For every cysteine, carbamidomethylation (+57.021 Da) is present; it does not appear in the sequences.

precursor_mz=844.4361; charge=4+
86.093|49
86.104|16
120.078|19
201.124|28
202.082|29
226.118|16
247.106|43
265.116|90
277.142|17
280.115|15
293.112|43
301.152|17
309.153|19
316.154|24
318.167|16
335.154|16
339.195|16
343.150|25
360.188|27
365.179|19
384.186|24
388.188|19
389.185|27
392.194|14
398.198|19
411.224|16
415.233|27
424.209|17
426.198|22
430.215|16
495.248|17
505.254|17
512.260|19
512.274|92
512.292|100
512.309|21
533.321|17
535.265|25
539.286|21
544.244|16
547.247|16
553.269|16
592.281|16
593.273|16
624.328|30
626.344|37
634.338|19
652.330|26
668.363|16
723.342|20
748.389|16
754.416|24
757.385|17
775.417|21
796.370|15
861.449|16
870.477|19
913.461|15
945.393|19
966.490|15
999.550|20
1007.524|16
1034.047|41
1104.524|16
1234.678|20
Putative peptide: EYIFVSNIDNLGATVDLYILNHLMNPPNGK
Certainty: high
Mass error: +4.0 ppm
Bond coverage: 8 of 29
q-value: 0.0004
Taxon: Homo sapiens
Measured neutral mass: 3373.715 Da
Ions assigned: 120.078 immonium F, 265.116 a2, 293.112 b2, 301.152 y3-NH3, 316.154 internal-TVD, 388.188 b3-H2O, 398.198 y4-NH3, 415.233 y4, 495.248 y5-NH3, 512.274 y5, 535.265 b4-H2O, 553.269 b4, 652.330 b5, 861.449 y15-NH3++, 966.490 b8, 1007.524 y9, 1034.047 y19++, 1104.524 y10-NH3

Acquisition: Sample source (organism): Homo sapiens. Recorded for this sample: material: induced pluripotent stem cells; strain: 32R1-P32. Proteolysis was carried out with trypsin. Mass spectrometer used: TripleTOF 5600.